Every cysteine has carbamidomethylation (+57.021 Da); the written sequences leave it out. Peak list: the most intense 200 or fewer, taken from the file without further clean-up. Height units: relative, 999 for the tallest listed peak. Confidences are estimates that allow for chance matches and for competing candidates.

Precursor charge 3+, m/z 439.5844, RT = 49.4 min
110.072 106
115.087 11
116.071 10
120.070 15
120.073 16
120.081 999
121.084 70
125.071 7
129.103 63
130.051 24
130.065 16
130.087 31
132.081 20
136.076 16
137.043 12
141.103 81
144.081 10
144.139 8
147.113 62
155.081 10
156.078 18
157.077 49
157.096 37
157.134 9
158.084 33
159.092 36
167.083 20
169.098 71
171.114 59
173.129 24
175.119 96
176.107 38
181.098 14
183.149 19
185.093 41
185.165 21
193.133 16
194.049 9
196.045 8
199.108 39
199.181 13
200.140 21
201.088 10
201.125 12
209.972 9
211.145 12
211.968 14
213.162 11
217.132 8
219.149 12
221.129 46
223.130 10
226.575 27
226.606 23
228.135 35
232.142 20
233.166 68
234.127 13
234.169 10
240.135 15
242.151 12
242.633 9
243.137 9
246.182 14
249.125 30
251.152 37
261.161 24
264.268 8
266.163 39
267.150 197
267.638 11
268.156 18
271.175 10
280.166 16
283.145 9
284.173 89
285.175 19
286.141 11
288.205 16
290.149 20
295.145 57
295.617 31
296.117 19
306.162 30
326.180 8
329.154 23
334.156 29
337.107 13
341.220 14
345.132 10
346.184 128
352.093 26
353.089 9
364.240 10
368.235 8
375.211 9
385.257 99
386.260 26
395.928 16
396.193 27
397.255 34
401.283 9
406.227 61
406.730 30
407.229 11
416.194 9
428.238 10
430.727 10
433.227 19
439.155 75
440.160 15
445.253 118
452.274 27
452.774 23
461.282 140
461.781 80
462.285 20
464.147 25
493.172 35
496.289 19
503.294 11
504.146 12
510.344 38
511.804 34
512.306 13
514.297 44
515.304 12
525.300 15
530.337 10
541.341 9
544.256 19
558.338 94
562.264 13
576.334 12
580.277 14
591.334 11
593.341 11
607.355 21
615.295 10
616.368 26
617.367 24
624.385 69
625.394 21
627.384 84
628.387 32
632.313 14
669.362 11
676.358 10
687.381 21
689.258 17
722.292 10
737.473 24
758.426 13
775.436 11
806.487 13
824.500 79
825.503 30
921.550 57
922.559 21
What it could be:
#1 FFTPSINLLHK	99%
PTMs: none | Elemental formula: C64H97N15O15 | Calculated monoisotopic mass: 1315.7289 Da | Precursor error: +1.9 ppm | Intensity explained: 54% | Bonds covered: 9 of 10 | Order not shown by the fragments: none
Explained peaks: {"147.11": "y1", "284.17": "y2", "397.26": "y3", "510.34": "y4", "624.39": "y5", "737.47": "y6", "824.50": "y7", "921.55": "y8", "461.28": "y8++", "511.80": "y9++", "295.15": "b2", "396.19": "b3", "580.28": "b5", "129.10": "y1-H2O", "130.09": "y1-NH3", "266.16": "y2-H2O", "607.36": "y5-NH3", "806.49": "y7-H2O", "452.27": "y8-H2O++", "503.29": "y9-NH3++", "576.33": "y10-H2O++", "562.26": "b5-H2O", "267.15": "a2", "157.10": "internal-PS-CO", "167.08": "internal-PS-H2O", "171.11": "internal-TP-CO", "173.13": "internal-SI-CO", "181.10": "internal-TP-H2O", "185.09": "internal-PS", "199.11": "internal-TP", "200.14": "internal-IN-CO", "201.13": "internal-SI", "221.13": "internal-FT-CO", "228.14": "internal-IN", "249.13": "internal-FT", "251.15": "internal-LH", "286.14": "internal-TPS", "341.22": "internal-INL", "525.30": "internal-PSINL", "110.07": "imm H", "120.08": "imm F", "121.08": "imm F 13C", "268.16": "a2 13C", "285.18": "y2 13C", "452.77": "y8-H2O++ 13C", "461.78": "y8++ 13C", "462.29": "y8++ 13C2", "512.31": "y9++ 13C", "625.39": "y5 13C", "825.50": "y7 13C", "922.56": "y8 13C"}

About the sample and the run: The sample under study is from Arabidopsis thaliana. Experimental condition: strain: Col-0; genotype: wild type; treatment: 15N metabolic labelling. The protease used was trypsin. Peptides were fragmented with HCD and the spectra were recorded on Orbitrap Exploris 240.